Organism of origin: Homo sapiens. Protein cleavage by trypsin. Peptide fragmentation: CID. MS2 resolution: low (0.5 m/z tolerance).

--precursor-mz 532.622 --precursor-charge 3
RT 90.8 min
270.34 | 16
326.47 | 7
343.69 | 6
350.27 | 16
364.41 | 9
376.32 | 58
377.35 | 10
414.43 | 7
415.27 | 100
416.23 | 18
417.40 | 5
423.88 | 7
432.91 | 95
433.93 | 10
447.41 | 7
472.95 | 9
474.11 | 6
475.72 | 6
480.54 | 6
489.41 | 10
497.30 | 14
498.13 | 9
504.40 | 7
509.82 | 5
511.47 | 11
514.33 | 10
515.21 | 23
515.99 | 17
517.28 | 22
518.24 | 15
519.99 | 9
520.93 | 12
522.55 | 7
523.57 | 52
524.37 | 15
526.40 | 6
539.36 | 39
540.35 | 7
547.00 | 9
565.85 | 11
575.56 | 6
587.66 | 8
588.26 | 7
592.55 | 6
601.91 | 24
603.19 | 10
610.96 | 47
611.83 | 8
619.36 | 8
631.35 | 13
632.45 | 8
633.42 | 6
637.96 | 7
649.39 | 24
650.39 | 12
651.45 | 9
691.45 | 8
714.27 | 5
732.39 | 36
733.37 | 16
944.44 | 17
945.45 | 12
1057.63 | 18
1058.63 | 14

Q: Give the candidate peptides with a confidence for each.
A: ITSGPFEPDLYK(tmt)
Chance of being right: 99%

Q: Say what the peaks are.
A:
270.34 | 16 [y2^2]
326.47 | 7 [n/a]
343.69 | 6 [n/a]
350.27 | 16 [n/a]
364.41 | 9 [n/a]
376.32 | 58 [y1]
377.35 | 10 [y1+i]
414.43 | 7 [n/a]
415.27 | 100 [b8^2]
416.23 | 18 [n/a]
417.40 | 5 [n/a]
423.88 | 7 [n/a]
432.91 | 95 [y5^2]
433.93 | 10 [n/a]
447.41 | 7 [n/a]
472.95 | 9 [b9^2]
474.11 | 6 [n/a]
475.72 | 6 [n/a]
480.54 | 6 [n/a]
489.41 | 10 [n/a]
497.30 | 14 [y6^2]
498.13 | 9 [n/a]
504.40 | 7 [n/a]
509.82 | 5 [n/a]
511.47 | 11 [n/a]
514.33 | 10 [n/a]
515.21 | 23 [n/a]
515.99 | 17 [n/a]
517.28 | 22 [n/a]
518.24 | 15 [n/a]
519.99 | 9 [n/a]
520.93 | 12 [n/a]
522.55 | 7 [n/a]
523.57 | 52 [n/a]
524.37 | 15 [n/a]
526.40 | 6 [n/a]
539.36 | 39 [y2]
540.35 | 7 [y2+i]
547.00 | 9 [n/a]
565.85 | 11 [n/a]
575.56 | 6 [n/a]
587.66 | 8 [n/a]
588.26 | 7 [n/a]
592.55 | 6 [n/a]
601.91 | 24 [b11-H2O^2]
603.19 | 10 [b6]
610.96 | 47 [b11^2]
611.83 | 8 [n/a]
619.36 | 8 [y8^2]
631.35 | 13 [n/a]
632.45 | 8 [n/a]
633.42 | 6 [n/a]
637.96 | 7 [n/a]
649.39 | 24 [n/a]
650.39 | 12 [n/a]
651.45 | 9 [n/a]
691.45 | 8 [y10^2]
714.27 | 5 [b7-H2O]
732.39 | 36 [b7]
733.37 | 16 [b7+i]
944.44 | 17 [b9]
945.45 | 12 [b9+i]
1057.63 | 18 [b10]
1058.63 | 14 [b10+i]

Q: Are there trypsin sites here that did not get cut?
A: None.

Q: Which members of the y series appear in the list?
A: y1, y2, y5, y6, y8 and y10.

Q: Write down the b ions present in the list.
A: b6, b7, b8, b9, b10 and b11.